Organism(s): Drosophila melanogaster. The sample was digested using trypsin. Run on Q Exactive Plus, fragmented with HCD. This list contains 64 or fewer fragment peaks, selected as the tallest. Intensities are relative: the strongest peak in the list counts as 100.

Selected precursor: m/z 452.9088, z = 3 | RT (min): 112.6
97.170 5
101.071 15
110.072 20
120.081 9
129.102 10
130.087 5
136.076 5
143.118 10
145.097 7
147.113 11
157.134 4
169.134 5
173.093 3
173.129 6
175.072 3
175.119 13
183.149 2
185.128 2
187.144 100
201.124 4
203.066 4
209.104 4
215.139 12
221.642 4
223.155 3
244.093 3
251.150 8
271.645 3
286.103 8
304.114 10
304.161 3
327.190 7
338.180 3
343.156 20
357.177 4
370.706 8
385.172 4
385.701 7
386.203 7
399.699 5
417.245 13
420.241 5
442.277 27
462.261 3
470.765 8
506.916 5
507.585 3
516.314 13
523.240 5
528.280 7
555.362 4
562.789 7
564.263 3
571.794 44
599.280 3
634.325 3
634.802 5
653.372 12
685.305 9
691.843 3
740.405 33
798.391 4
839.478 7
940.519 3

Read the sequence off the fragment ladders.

The 3+ precursor ion, m/z 452.9088, has neutral mass 1355.705 Da.

y series, C-terminal end first, starting from the mass of water plus a proton (19.018):
y1 175.119: +156.101 = R
y2 304.161: +129.042 = E
y3 417.245: +113.084 = L/I
y4 516.314: +99.069 = V
y5 653.372: +137.058 = H
y6 740.405: +87.033 = S
y7 839.478: +99.073 = V
y8 940.519: +101.041 = T
Going from the last y ion to the whole peptide (MH+): 416.19 = a stretch of undetermined residues

These steps get as far as [gap 416.19]TVSHVLER, leaving the gaps open. L stands for leucine or isoleucine, which have the same mass.

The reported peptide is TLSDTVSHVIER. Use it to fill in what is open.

Gap 416.19 -> TLSD (416.191)
Total: 1355.704 Da calculated, 1355.705 Da from the precursor.

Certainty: 99%
Fragment annotation: 175.119 is y1; 304.161 is y2; 417.245 is y3; 516.314 is y4; 653.372 is y5; 327.190 is y5^2; 740.405 is y6; 370.706 is y6^2; 839.478 is y7; 420.241 is y7^2; 940.519 is y8; 470.765 is y8^2; 528.280 is y9^2; 571.794 is y10^2; 215.139 is b2; 562.789 is y10-H2O^2; 187.144 is a2; 173.129 is internal LS-CO; 175.072 is internal SD-CO; 201.124 is internal LS; 203.066 is internal SD; 286.103 is internal SDT-H2O; 304.114 is internal SDT; 110.072 is imm H